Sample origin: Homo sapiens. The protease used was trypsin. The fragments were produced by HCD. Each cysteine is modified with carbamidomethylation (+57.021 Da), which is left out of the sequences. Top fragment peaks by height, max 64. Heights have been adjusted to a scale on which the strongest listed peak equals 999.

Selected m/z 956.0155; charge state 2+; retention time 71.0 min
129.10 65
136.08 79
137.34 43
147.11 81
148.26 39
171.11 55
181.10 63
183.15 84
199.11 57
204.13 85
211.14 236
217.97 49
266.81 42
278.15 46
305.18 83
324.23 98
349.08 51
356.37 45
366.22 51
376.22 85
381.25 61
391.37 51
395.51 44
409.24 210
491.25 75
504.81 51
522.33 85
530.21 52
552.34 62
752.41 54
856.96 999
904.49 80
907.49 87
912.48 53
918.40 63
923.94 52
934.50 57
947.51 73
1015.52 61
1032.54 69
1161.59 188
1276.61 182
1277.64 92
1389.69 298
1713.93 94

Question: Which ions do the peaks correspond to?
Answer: [(147.11, "y1 +K"), (204.13, "y2 +G"), (305.18, "y3 +T"), (376.22, "y4 +A"), (491.25, "y5 +D"), (904.49, "y9"), (1032.54, "y10 +Q"), (1161.59, "y11 +E"), (1276.61, "y12 +D"), (1389.69, "y13 +L"), (856.96, "y16^2 +PLI"), (907.49, "y17^2 +T"), (199.11, "b2 +PT"), (409.24, "b4 +PL"), (522.33, "b5 +I"), (129.10, "y1-18"), (1015.52, "y10-17"), (181.10, "b2-18"), (278.15, "b3-18"), (171.11, "a2"), (381.25, "a4"), (947.51, "prec-17^2"), (183.15, "int(PL-28)"), (211.14, "int(PL)"), (324.23, "int(PLI)"), (552.34, "int(PLILD)")]

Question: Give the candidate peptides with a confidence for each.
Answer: PTPLILDEQGRTVDATGK - high, 99%